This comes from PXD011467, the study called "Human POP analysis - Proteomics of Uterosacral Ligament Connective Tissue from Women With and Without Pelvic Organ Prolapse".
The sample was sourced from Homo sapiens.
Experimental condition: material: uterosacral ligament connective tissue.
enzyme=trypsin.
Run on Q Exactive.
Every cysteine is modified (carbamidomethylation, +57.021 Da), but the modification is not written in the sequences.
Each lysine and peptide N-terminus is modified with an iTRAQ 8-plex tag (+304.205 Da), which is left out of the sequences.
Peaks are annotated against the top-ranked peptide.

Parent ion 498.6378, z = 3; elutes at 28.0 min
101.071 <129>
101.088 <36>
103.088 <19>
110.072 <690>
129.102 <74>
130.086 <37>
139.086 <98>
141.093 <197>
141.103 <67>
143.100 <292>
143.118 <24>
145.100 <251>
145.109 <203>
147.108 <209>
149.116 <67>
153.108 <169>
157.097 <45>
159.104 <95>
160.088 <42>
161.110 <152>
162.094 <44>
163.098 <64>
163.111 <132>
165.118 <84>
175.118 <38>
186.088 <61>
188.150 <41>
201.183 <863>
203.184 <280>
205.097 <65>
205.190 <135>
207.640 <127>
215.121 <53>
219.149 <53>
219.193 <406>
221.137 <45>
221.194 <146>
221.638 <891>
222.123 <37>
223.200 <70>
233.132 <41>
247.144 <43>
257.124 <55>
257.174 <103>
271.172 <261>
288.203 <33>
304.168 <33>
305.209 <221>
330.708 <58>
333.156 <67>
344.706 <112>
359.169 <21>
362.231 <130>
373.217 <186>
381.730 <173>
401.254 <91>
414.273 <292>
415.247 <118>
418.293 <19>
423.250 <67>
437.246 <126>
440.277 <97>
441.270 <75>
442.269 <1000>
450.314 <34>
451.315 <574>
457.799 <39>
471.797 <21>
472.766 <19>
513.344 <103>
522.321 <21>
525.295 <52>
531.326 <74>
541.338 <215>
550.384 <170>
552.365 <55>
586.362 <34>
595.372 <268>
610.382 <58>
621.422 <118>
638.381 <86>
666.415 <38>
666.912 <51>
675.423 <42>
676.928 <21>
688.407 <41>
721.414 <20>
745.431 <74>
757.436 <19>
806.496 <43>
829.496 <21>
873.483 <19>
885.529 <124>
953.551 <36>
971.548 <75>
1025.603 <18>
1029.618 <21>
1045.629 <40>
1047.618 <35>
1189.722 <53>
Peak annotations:
y1: 451.32
y2: 550.38
y3: 621.42
y5: 806.50
b1: 442.27
b1^2: 221.64
b2: 541.34
b2^2: 271.17
b3: 688.41
b3^2: 344.71
b4: 745.43
b4^2: 373.22
b5: 873.48
b5^2: 437.25
b6^2: 472.77
a1: 414.27
a2: 513.34
int. GQA: 257.12
int. FGQ: 333.16
imm(Q): 101.07
imm(H): 110.07
cleaved tag: 305.21
Leading candidate: HVFGQAVK
Reliability: 99%
Other possibilities: n/a
Mods: only the fixed ones; Calculated monoisotopic mass: 1492.8976 Da; Intensity explained: 43%; Organism: Homo sapiens; Precursor neutral mass: 1492.892 Da; Order not fixed by the main ion series: none